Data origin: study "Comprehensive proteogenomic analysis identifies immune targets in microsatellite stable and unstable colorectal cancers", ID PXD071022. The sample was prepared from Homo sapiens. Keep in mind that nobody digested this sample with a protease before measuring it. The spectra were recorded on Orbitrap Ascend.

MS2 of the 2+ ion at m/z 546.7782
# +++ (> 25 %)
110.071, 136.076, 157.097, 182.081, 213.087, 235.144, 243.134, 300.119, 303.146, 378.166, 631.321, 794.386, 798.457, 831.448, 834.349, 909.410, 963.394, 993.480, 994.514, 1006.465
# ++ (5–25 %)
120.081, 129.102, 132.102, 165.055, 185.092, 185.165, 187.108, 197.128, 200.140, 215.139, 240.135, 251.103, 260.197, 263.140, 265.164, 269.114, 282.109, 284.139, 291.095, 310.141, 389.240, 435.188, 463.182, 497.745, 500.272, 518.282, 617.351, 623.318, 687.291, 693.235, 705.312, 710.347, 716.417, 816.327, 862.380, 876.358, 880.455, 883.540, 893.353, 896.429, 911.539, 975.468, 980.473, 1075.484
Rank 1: VPWSPEHQL
How sure: fairly confident, 90%
Modified residues: none
Chemical formula: C51H73N13O14
Precursor error: +1.7 ppm
Matched intensity: 12%
Bond coverage: 5 of 8
Protein: Amine oxidase [copper-containing] 3 (AOC3, Q16853)
Residues: 551-559
Taxon: Homo sapiens
Residues the ladder does not order: P5-Q8
Explained peaks: 110.07 -> immonium H, 132.10 -> y1, 197.13 -> b2, 243.13 -> y2-17, 623.32 -> y5, 710.35 -> y6, 896.43 -> y7, 975.47 -> y8-18, 993.48 -> y8
Looks chimeric with: VYDVVEEKL, 2+, precursor 547.29. Ions: 260.20 -> y2, 263.14 -> b2, 378.17 -> b3, 389.24 -> y3, 518.28 -> y4, 617.35 -> y5, 716.42 -> y6, 831.45 -> y7, 994.51 -> y8